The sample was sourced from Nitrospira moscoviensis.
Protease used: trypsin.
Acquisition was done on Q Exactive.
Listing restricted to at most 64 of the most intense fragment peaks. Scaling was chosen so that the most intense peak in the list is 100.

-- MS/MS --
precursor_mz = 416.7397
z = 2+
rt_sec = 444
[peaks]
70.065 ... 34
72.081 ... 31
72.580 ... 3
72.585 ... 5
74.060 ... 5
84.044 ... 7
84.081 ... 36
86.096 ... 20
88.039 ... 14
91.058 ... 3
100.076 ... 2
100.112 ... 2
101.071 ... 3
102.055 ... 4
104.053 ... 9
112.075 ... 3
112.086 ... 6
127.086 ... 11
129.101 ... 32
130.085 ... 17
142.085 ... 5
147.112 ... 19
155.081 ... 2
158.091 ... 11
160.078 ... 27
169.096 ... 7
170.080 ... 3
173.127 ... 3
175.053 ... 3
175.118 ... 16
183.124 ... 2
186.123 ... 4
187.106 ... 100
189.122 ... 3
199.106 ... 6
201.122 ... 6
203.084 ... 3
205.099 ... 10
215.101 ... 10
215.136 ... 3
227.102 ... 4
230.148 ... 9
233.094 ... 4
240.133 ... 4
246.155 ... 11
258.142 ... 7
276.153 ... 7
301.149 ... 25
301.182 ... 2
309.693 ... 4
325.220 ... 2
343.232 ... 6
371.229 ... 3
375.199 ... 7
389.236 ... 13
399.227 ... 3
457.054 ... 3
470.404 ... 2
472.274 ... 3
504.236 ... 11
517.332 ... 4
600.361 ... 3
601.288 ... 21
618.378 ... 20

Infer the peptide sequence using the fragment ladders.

Precursor at m/z 416.7397 and 2+, hence neutral mass 831.465 Da.

The y ions, taken from the C-terminus, build up from water plus a proton (19.018):
y1 147.112: +128.094 = K
y2 276.153: +129.041 = E
y3 389.236: +113.083 = L/I
y4 517.332: +128.096 = K
y5 618.378: +101.046 = T
MH+ exceeds the last y ion by 214.09, corresponding to possibly D + V (order not shown)

Combined: (214.09 Da)TKLEK. These steps give only the mass of each gap. L stands for leucine or isoleucine, which have the same mass.

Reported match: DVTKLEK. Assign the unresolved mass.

Gap 214.09 -> DV (214.095)
Whole peptide: calculated 831.470 Da, measured 831.465.

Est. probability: 98%
Labelled peaks: V immonium (72.081), T immonium (74.060), E-H2O immonium (84.044), K-NH3 immonium (84.081), L/I immonium (86.096), a1 (88.039), E immonium (102.055), y1-H2O (129.101), y1-NH3 (130.085), y1 (147.112), int VT-CO (173.127), a2 (187.106), int VT (201.122), b2 (215.101), int TK (230.148), y2-H2O (258.142), y2 (276.153), y5-NH3++ (301.182), y5++ (309.693), int TKL-H2O (325.220), int TKL (343.232), y3-H2O (371.229), y3 (389.236), int TKLE (472.274), y4 (517.332), y5-H2O (600.361), y5 (618.378)